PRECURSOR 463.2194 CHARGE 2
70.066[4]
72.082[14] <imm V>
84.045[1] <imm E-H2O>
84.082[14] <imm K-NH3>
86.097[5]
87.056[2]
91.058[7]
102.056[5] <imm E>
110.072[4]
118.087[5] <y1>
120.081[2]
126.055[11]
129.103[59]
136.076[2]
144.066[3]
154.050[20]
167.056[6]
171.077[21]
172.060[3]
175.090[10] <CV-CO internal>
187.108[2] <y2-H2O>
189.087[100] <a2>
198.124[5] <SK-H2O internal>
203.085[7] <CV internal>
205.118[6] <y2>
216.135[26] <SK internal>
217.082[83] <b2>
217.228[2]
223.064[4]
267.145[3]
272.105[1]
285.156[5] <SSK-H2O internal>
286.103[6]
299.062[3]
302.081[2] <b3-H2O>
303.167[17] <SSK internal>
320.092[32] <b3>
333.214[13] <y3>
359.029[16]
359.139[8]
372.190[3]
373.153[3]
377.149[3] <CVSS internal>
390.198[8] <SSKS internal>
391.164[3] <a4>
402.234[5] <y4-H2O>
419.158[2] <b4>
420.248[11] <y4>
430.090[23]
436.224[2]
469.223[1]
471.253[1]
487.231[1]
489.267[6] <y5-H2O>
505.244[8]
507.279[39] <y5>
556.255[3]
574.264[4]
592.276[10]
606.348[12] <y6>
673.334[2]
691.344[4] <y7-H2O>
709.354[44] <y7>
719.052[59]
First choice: SECVSSKSV
Chance of being right: 99%
Lower-ranked matches: none found
PTMs: none
Elemental formula: C36H64N10O16S
Monoisotopic mass: 924.4222 Da
Precursor mass error: +2.2 ppm
Matched intensity: 61%
Organism: Homo sapiens

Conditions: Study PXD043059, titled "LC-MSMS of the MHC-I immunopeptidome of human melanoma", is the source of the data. The sample derives from Homo sapiens. Recorded for this sample: extract: MHC class I immunoprecipitated peptides. No protease was added before measurement. Run on orbitrap.